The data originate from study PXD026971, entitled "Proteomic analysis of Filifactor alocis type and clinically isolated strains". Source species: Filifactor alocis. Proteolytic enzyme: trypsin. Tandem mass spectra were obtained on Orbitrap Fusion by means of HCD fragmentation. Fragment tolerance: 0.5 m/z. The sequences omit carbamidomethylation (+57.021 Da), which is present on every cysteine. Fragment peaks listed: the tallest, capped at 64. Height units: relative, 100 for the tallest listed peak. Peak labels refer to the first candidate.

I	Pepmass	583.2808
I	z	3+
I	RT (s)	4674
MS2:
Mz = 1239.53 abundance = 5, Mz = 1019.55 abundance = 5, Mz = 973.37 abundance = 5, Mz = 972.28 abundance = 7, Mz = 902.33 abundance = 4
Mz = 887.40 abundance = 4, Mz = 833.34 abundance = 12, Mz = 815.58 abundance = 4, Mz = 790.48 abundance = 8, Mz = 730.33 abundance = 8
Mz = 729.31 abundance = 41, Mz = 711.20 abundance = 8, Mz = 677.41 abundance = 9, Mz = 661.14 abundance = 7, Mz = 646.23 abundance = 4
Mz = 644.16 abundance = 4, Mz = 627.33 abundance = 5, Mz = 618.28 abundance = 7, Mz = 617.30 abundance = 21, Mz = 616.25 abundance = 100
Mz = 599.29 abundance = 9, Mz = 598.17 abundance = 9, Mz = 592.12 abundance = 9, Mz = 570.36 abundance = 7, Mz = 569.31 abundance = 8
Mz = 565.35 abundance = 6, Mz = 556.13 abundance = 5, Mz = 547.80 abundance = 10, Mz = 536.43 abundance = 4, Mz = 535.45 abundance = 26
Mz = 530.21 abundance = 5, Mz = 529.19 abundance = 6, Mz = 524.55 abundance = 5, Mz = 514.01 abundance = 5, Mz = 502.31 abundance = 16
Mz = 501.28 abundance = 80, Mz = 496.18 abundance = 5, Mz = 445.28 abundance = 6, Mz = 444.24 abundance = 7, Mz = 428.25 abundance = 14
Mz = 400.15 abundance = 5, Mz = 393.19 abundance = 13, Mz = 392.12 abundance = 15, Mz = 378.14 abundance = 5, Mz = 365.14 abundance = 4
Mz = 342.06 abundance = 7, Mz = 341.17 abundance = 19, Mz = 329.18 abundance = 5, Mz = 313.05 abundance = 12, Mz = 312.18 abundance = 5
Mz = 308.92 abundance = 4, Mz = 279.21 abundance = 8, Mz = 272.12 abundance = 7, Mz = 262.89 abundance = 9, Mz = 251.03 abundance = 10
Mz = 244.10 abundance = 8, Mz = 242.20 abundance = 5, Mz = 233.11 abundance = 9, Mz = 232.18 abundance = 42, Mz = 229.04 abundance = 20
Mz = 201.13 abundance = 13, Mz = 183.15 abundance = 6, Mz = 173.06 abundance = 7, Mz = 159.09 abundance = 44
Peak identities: y2 (232.18), y4 (444.24), y5 (501.28), y5^2+ (251.03), y6 (616.25), y7 (729.31), y7^2+ (365.14), y9 (972.28), y10^2+ (535.45), b2 (229.04), b3 (392.12), b5 (592.12), b8 (833.34), b9 (1019.55), y3-H2O (329.18), y6-H2O (598.17), y7-H2O (711.20), y12-H2O (1239.53), a2 (201.13), immonium W (159.09), y5 isotope (502.31), y6 isotope (617.30), y7 isotope (730.33), y9 isotope (973.37)
ID: IDYVTSPGWIDGPDGR
Chance of being right: 0.99
Not ruled out: n/a
PTMs: none
Mass error: -0.4 ppm
Cleavages seen: 11 of 15
Protein match: Glutaconate CoA-transferase subunit B (gctB, D6GTN2)
Order not fixed by the main ion series: I1-D2, V4-T5, P13-D14, G15-R16